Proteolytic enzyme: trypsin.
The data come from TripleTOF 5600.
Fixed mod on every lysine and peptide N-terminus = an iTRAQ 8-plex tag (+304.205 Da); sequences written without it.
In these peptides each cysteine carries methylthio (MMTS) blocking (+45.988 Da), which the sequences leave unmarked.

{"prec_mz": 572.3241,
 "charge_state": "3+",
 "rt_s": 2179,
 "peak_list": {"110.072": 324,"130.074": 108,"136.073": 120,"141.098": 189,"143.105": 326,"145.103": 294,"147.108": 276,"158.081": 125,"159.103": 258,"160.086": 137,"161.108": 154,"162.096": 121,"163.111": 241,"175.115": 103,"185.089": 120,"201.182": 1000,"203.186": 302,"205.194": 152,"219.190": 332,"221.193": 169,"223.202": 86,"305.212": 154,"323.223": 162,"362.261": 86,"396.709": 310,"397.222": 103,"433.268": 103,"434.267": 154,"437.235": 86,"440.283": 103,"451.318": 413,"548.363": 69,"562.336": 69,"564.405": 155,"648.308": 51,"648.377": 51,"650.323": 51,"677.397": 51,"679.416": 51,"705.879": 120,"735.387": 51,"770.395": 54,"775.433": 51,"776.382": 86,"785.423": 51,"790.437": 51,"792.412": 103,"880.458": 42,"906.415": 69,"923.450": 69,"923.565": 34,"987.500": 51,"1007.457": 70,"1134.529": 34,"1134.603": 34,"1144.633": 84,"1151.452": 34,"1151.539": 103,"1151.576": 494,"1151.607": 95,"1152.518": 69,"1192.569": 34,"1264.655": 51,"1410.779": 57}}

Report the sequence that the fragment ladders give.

Precursor m/z = 572.3241, charge = 3+, neutral mass = 1713.950 Da.

The y-ion series, read from the C-terminus, with a start of 19.018 (water plus a proton):
y1 451.318: +432.300 = K(+304.21)
y2 564.405: +113.087 = L/I
y3 679.416: +115.011 = D
Remainder from the last y ion to MH+: 1035.54 = residues left unassigned

The b ladder begins at 1.007 (a proton) and is read from the N-terminus:
b? 677.397: +676.390 = residues left unassigned
b? 792.412: +115.015 = D
b? 923.450: +131.038 = M
b? 1151.576: +228.126 = possibly D + L/I, or E + V (order not shown)
b? 1264.655: +113.079 = L/I
Last b ion to MH+ minus water: 432.29 = K(+304.21)

Across the two ladders, b 923.450 to the complement of y 679.416: 113.10 = L/I

From these steps alone: {676.390}DMLDLK. Read L as L or I.

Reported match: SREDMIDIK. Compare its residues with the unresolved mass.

(+304.21)-SRE accounts for the 676.390 gap (calc. 676.381).
Its calculated mass is 1713.954 Da, and the precursor gives 1713.950.

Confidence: 0.99
Identified fragments:
b7 1151.576
y1 451.318
b4²⁺ 396.709
y2 564.405
cleaved tag 305.212
b4 792.412
b5-NH3 906.415
b5 923.450
b3 677.397
y3 679.416
b8 1264.655
y5 923.565
b7-NH3 1134.529